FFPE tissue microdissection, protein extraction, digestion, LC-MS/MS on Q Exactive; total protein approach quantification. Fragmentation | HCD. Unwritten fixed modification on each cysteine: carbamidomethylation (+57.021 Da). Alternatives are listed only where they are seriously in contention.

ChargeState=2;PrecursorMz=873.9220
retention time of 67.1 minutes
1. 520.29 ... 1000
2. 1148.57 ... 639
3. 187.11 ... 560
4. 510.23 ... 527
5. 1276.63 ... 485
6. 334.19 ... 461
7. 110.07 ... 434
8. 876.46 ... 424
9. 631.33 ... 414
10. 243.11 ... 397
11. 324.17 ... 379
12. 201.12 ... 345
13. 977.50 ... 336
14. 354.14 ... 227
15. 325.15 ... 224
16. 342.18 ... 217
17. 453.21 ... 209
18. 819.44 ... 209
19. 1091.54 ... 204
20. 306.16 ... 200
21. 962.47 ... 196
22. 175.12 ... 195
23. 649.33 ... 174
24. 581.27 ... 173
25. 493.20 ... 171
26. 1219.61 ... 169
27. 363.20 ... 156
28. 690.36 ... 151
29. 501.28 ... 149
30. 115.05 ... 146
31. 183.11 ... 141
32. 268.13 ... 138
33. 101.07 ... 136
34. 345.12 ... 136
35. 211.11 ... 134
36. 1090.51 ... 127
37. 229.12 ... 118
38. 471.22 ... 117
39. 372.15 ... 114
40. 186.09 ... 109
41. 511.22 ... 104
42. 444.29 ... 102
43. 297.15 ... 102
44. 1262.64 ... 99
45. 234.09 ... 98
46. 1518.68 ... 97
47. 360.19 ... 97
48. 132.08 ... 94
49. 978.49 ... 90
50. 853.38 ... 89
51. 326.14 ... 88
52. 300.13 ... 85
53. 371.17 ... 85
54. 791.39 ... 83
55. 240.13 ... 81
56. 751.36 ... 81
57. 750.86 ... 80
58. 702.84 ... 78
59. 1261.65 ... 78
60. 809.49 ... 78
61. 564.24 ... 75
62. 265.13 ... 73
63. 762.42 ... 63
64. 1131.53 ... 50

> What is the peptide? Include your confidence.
{"EVGGQGAGNTGGLEPVHPA": "99%"}

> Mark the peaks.
101.07 immonium Q | 110.07 immonium H | 115.05 GG internal | 186.09 GQ internal | 187.11 y2 | 201.12 a2 | 211.11 b2-18 | 229.12 b2 | 243.11 GGQ internal | 268.13 b3-18 | 300.13 GGQG internal | 306.16 y3-18 | 324.17 y3 | 325.15 b4-18 | 334.19 PVH internal | 342.18 VGGQ internal | 453.21 b5-18 | 471.22 b5 | 510.23 b6-18 | 520.29 y5 | 581.27 b7-18 | 649.33 y6 | 702.84 y15^2 | 750.86 y17-18^2 | 751.36 y17-17^2 | 762.42 y7 | 819.44 y8 | 853.38 b10-18 | 876.46 y9 | 977.50 y10 | 1091.54 y11 | 1131.53 y12-17 | 1148.57 y12 | 1219.61 y13 | 1276.63 y14

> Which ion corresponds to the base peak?
The signal at m/z 520.29 is annotated y5: the last 5 residues (PVHPA), charge 1+.

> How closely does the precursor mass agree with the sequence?
The calculated m/z is 873.9239, so the error is -2.2 ppm.

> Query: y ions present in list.
y2, y3, y5, y6, y7, y8, y9, y10, y11, y12, y13, y14 and y15.

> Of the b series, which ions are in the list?
b2 and b5.